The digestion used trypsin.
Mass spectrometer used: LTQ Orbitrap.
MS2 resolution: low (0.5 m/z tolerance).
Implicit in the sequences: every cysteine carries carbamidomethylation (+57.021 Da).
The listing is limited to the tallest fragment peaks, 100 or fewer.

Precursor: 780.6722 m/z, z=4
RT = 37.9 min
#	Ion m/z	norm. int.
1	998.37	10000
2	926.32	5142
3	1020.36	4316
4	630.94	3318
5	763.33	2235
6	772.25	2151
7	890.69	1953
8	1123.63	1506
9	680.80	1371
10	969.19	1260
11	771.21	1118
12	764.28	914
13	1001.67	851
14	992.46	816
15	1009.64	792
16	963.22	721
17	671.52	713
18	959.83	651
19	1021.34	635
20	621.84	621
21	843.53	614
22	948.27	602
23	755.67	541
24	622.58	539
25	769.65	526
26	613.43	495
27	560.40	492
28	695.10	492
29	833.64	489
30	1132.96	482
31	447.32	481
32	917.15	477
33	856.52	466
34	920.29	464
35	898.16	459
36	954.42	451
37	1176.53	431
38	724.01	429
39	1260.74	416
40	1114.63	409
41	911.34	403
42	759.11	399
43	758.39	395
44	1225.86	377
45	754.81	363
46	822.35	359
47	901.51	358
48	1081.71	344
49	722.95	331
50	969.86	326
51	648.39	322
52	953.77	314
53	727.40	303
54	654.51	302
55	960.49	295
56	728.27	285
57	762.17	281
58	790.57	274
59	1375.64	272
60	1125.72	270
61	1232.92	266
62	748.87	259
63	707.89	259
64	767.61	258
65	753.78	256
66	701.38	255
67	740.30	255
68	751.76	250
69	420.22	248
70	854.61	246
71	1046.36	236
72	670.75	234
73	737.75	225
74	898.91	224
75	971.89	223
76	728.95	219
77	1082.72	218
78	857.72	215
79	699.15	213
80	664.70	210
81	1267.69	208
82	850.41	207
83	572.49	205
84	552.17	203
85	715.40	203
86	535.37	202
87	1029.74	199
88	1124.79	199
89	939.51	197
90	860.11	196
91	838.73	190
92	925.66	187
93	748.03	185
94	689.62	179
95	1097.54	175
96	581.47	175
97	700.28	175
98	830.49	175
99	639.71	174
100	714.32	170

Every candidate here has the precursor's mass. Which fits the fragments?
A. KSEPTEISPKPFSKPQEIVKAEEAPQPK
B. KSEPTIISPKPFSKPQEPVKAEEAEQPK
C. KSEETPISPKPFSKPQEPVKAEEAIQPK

Choose B, KSEPTIISPKPFSKPQEPVKAEEAEQPK. b and y ions matched in the spectrum: 14 for A, 36 for B and 11 for C.

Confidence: firm, 99%
Fragment annotation:
m/z 701.38: y6
m/z 901.51: y8
m/z 1020.36: y18++
m/z 680.80: y18+++
m/z 926.32: y25+++
m/z 969.19: y26+++
m/z 856.52: b8
m/z 1081.71: b10
m/z 771.21: b14++
m/z 1123.63: y20-H2O++
m/z 1082.72: b10 isotope